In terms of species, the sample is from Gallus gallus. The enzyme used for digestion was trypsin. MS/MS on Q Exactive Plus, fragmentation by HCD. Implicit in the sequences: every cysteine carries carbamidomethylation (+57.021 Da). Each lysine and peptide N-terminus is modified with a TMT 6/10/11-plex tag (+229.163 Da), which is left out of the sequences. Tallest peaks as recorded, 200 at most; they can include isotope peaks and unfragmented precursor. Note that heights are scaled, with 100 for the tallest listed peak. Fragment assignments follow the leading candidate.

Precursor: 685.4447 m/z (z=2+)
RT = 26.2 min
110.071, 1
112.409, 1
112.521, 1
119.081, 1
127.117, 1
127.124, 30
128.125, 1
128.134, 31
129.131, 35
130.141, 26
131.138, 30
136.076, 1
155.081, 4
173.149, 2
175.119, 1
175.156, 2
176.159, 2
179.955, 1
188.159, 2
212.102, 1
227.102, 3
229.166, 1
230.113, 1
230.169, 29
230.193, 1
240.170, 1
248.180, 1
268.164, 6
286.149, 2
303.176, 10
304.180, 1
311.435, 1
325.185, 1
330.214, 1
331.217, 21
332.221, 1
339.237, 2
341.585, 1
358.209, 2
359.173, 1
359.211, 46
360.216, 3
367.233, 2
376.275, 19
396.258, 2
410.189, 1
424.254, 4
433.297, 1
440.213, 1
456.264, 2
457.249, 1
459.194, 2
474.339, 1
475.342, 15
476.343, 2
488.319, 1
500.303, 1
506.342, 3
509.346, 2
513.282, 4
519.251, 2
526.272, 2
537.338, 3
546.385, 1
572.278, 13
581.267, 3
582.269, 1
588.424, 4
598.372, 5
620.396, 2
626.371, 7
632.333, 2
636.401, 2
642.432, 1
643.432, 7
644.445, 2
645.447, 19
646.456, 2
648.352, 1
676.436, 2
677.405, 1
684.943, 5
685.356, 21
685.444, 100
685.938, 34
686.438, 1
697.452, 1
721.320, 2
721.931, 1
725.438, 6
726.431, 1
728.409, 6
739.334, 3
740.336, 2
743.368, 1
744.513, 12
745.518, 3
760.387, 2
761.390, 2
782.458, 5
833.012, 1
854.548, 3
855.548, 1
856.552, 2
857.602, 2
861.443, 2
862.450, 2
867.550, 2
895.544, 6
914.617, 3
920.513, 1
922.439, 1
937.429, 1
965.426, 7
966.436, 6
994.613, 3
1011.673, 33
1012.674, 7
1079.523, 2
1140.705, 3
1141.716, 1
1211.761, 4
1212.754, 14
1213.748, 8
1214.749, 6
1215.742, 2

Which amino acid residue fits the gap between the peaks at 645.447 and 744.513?
The gap amounts to 99.066; the matching residue is valine (V) at residue mass 99.068.

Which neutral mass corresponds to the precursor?
Result 1368.875 Da; calc: (m/z − 1.00728) × 2.

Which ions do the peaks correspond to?
y1 +K = 376.275; y2 +V = 475.342; y3 +I = 588.424; y4 +G = 645.447; y5 +V = 744.513; y6 +I = 857.602; y7 +G = 914.617; y8 +P = 1011.673; y8(2+) = 506.342; b1 +E = 359.211; b2 +P = 456.264; b3 +G = 513.282; b4 +I = 626.371; b5 +V = 725.438; b6 +G = 782.458; b7 +I = 895.544; b8 +V = 994.613; a1 = 331.217; a4 = 598.372; a7 = 867.550; prec-18(2+) = 676.436; prec(2+) = 685.444; internal PG = 155.081; internal PGI = 268.164; internal PGIV = 367.233; internal PGIVG = 424.254; internal PGIVGI = 537.338; cleaved tag = 230.169; reporter = 127.124; reporter = 128.125; reporter = 128.134; reporter = 129.131; reporter = 130.141; reporter = 131.138; a1 13C = 332.221; b1 13C = 360.216; y2 13C = 476.343; y4 13C = 646.456; y5 13C = 745.518; y8 13C = 1012.674

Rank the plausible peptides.
EPGIVGIVK
ID confidence: near certain, 99%

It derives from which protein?
Thymocyte nuclear protein 1 (THYN1, Q90679), residues 137 to 145.

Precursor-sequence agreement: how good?
The theoretical m/z is 685.4446, which gives an error of +0.2 ppm.